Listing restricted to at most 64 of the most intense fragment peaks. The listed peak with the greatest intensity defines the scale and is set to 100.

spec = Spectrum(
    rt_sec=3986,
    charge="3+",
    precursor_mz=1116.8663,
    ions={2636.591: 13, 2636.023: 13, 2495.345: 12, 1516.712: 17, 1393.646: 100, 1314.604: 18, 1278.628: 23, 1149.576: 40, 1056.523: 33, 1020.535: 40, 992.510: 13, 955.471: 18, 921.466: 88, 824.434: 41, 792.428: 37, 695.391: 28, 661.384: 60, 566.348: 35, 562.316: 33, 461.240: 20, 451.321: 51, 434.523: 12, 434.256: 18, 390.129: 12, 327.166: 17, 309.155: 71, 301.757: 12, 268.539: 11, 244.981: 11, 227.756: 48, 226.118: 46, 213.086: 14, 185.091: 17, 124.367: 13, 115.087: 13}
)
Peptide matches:
1) [TMTpro]-EQVMEVEEDPQTITTEETMEEDK[TMTpro] (confidence 99%)
Mods: a TMTpro tag on the N-terminus and a TMTpro tag on K23 | Molecular formula: C127[13C]14H228N28[15N]4O56S2 | Error: +0.0 ppm | Share of listed intensity explained: 81% | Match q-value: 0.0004 | Protein: Ubiquitin carboxyl-terminal hydrolase 33 (USP33, Q8TEY7) | Residues: 289-311 | Species: Homo sapiens
Labelled peaks: y(1) (451.321), y(2) (566.348), y(3) (695.391), y(4) (824.434), y(5) (955.471), y(6) (1056.523), y(8) (1314.604), y(10) (1516.712), b(1) (434.256), b(2) (562.316), b(3) (661.384), b(4) (792.428), b(5) (921.466), b(6) (1020.535), b(7) (1149.576), b(8) (1278.628), b(9) (1393.646), internal DP-28 (185.091), internal DP (213.086), internal PQ (226.118), internal PQT-18 (309.155), internal PQT (327.166)

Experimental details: The sample under study is from Homo sapiens. Conditions of this sample: material: cells. The enzyme used for digestion was trypsin. Method used for fragmentation: HCD.